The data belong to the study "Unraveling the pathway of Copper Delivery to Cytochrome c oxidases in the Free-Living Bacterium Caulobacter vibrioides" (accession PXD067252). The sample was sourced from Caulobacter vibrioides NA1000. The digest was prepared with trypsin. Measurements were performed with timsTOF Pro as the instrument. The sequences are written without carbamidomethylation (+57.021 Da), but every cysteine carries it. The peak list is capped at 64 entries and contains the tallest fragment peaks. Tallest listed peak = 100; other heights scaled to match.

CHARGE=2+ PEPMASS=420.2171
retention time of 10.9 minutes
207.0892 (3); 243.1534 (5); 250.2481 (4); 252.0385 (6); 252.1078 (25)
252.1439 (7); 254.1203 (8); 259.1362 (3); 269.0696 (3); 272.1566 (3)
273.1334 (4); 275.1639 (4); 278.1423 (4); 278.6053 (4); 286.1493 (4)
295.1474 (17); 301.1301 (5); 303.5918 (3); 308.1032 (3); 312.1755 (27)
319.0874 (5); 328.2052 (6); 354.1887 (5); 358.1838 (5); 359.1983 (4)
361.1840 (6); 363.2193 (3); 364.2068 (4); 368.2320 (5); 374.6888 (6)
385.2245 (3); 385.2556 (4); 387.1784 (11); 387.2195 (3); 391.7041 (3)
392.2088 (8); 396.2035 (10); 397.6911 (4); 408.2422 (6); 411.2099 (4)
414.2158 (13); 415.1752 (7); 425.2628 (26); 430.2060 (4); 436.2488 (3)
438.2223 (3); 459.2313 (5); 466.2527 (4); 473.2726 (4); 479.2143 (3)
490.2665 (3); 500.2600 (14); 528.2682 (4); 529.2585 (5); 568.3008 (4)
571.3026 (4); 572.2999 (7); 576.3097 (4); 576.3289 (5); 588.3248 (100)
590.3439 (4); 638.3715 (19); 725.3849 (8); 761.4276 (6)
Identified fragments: y4 (588.3248), y2 (312.1755), y3 (425.2628), b3 (252.1078), y2-NH3 (295.1474), internal HYI (414.2158), a4 (387.1784), y5 (725.3849), b4 (415.1752), y3-NH3 (408.2422), internal HY (301.1301), internal HY-CO (273.1334), y4-NH3 (571.3026), precursor-H2O++ (411.2099), y4-NH3++ (286.1493), y6++ (391.7041)
ID: GGHYIHR, 98%
PTMs: none | Formula: C37H54N14O9 | Calculated monoisotopic mass: 838.4198 Da | Share of listed intensity explained: 52% | Bonds covered: 5 of 6 | Organism: Caulobacter vibrioides